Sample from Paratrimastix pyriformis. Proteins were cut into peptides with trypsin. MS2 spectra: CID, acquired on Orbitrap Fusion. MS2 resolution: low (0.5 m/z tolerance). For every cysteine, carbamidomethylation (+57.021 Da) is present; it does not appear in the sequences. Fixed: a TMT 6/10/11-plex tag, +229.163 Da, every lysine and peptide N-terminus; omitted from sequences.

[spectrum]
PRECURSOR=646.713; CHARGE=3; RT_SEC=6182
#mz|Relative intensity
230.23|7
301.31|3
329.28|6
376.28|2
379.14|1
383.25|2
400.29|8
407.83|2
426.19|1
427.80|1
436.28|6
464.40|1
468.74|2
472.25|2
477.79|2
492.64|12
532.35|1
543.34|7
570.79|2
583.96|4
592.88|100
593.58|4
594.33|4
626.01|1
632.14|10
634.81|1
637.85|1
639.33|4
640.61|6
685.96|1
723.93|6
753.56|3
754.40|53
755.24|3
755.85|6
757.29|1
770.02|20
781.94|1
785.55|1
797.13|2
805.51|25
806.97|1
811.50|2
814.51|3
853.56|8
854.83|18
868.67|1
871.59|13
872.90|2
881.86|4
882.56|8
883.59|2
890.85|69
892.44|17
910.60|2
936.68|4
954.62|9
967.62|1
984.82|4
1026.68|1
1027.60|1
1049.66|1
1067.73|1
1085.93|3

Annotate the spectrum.
400.29	y4
814.51	y6
871.59	y7
436.28	y7++
984.82	y8
492.64	y8++
543.34	y9++
592.88	y10++
723.93	y12++
805.51	y13++
329.28	b1
639.33	b3
754.40	b4
853.56	b5
954.62	b6
770.02	b10++
882.56	b13++
383.25	y4-NH3
583.96	y10-H2O++
301.31	a1
755.24	b4 M+1

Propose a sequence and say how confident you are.
  VYFDVTIGGKPAGR, 0.99

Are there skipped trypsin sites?
None present.